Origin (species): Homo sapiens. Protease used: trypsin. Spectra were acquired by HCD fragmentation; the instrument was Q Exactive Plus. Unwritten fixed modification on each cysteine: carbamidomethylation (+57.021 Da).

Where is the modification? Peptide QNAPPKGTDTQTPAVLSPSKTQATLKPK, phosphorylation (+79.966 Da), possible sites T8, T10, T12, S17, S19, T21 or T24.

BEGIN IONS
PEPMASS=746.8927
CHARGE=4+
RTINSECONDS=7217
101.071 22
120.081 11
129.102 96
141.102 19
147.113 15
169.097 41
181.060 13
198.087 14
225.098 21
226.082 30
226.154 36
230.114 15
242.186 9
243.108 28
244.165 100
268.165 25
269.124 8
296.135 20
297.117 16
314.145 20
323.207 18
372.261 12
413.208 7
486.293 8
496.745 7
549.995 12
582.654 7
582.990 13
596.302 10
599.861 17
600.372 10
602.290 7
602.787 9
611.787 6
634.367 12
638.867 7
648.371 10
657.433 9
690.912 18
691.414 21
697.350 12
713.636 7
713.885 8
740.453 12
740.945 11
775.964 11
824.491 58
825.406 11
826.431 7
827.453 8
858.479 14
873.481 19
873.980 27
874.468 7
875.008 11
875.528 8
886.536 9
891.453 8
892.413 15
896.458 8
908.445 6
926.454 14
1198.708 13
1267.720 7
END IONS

Site = S17; peptide = QNAPPKGTDTQTPAVLS[Phospho]PSKTQATLKPK. Ion(s) y11^2+ at 599.861 and y11 at 1198.708: match for S17, no match for S19. Checked against y11^2+ at 599.861, y8 at 886.536 and y11 at 1198.708: S17 fits, no fit for T21. y16^3+ at 582.654 and y16^2+ at 873.481 will fit S17 but will not fit T12.

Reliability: secure, 99%
Annotated peaks: 101.071 a1, 129.102 y1-18, 141.102 int AP-28, 147.113 y1, 169.097 int AP, 225.098 b2-18, 226.082 b2-17, 226.154 y2-18, 230.114 int TQ, 242.186 int LK, 243.108 b2, 244.165 y2, 268.165 int PAV, 296.135 b3-18, 297.117 b3-17, 314.145 b3, 323.207 int PPK, 372.261 y3, 496.745 b10-18^2+, 582.654 y16^3+, 582.990 y16^3+ 13C, 596.302 int PPKGTD, 599.861 y11^2+, 611.787 b12-17^2+, 634.367 y12-98^2+, 657.433 y6, 690.912 y13-98^2+, 691.414 y13-98^2+ 13C, 740.453 y14-98^2+, 775.964 y15-98^2+, 824.491 y16-98^2+, 826.431 y23^3+, 873.481 y16^2+, 873.980 y16^2+ 13C, 875.008 y17-98^2+, 886.536 y8, 892.413 b9-17, 1198.708 y11